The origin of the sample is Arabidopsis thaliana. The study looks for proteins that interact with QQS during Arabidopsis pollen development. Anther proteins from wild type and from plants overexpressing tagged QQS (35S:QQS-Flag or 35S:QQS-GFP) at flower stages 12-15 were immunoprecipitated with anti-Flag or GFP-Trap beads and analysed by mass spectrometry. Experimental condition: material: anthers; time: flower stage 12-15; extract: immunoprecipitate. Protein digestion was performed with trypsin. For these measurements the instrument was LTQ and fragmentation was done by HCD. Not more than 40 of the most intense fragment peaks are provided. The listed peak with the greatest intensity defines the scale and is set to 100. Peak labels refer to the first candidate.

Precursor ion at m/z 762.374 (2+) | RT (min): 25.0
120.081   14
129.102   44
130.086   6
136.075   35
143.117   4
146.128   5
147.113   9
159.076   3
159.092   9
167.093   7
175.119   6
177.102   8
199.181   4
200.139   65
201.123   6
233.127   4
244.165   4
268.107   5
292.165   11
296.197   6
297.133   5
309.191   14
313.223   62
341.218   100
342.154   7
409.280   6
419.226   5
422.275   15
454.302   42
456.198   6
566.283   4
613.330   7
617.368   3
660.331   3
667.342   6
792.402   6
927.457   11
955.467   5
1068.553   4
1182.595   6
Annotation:
147.113: y1 +K
792.402: y7
955.467: y8 +Y
1068.553: y9 +I
1182.595: y10 +N
660.331: y11++ +H
342.154: b2 +(+57.02)-FH
456.198: b3 +N
129.102: y1-H2O
130.086: y1-NH3
177.102: a1
120.081: imm F
136.075: imm Y
159.092: imm W
Hits:
1) (+57.02)-FHNIYGPFGTWK (60%)
2) FH(+57.02)NIYGPFGTWK (10%)
3) something else (30%)
Same sequence; the site is what is uncertain.
Measured neutral mass: 1522.733 Da